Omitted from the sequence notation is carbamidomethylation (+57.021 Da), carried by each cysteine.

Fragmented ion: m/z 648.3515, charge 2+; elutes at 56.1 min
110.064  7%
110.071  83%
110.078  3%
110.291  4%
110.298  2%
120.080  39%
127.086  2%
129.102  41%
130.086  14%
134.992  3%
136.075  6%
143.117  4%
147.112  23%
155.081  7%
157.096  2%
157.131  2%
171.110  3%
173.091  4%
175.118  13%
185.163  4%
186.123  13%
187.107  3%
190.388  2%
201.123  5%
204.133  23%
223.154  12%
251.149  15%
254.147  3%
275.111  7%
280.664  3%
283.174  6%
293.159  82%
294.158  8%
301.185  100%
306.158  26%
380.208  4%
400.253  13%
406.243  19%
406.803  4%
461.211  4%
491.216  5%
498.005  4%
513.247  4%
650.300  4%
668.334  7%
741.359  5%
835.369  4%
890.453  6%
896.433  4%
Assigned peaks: y1 +K at 147.112, y2 +G at 204.133, y3 +P at 301.185, y4 +V at 400.253, y8 at 890.453, b2 +(ac)-IH at 293.159, b3 +L at 406.243, b5 +FD at 668.334, y1-H2O at 129.102, y1-NH3 at 130.086, y2-H2O at 186.123, y2-NH3 at 187.107, y3-H2O at 283.174, PG-CO internal at 127.086, PG internal at 155.081, HL-CO internal at 223.154, HL internal at 251.149, VPG internal at 254.147, H immonium at 110.071, F immonium at 120.080
Sequences that fit:
- (ac)-IHLFDIDVPGK 0.99
Modifications: acetylation on the N-terminus | Calculated monoisotopic mass: 1294.6921 Da | Mass error: -2.8 ppm | Intensity explained: 78% | Species: Homo sapiens

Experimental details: The sample was prepared from Homo sapiens. Peptides were generated by digestion with trypsin. For these spectra the fragmentation method was HCD.